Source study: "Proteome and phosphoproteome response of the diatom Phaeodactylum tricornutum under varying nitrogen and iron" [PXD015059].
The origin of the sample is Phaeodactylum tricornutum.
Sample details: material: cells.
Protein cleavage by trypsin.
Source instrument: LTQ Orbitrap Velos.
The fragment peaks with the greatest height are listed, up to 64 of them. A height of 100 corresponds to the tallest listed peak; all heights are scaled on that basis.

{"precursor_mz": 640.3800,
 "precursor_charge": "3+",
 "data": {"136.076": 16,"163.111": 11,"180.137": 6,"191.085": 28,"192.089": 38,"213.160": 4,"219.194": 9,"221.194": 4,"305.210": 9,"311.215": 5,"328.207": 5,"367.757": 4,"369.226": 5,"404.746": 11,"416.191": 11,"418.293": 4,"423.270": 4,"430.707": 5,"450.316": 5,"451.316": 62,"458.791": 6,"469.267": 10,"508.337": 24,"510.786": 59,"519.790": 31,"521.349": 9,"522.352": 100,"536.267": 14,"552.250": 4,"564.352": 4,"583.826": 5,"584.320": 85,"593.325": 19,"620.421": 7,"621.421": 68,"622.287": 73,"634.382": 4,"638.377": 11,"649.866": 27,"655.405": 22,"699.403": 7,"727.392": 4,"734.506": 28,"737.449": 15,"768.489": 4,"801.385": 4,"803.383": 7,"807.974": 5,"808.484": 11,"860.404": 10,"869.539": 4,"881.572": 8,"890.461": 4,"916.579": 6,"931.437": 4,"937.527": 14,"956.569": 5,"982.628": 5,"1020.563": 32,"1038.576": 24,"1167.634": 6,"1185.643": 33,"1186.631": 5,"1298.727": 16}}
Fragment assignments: [(451.316, "y1 +K[iTRAQ8plex]"), (522.352, "y2 +A"), (621.421, "y3 +V"), (311.215, "y3^2"), (734.506, "y4 +L"), (367.757, "y4^2"), (881.572, "y5 +F"), (982.628, "y6 +T"), (638.377, "b3 +[iTRAQ8plex]-YGI"), (737.449, "b4 +V"), (808.484, "b5 +A"), (937.527, "b6 +E"), (1038.576, "b7 +T"), (1185.643, "b8 +F"), (1298.727, "b9 +L"), (1020.563, "b7-18"), (1167.634, "b8-18"), (634.382, "precursor-18^3"), (213.160, "internal-IV"), (136.076, "imm. Y"), (305.210, "intact tag")]
Assignment: [iTRAQ8plex]-YGIVAETFLVAK[iTRAQ8plex]
Reliability: fairly confident
Modified residues: an iTRAQ 8-plex tag on the N-terminus and an iTRAQ 8-plex tag on K12
Elemental formula: C77[13C]14H147N19[15N]2O23
Calculated mass: 1918.1389 Da
Mass error: -10.8 ppm
Bonds covered: 9 of 11
Observed mass: 1918.118 Da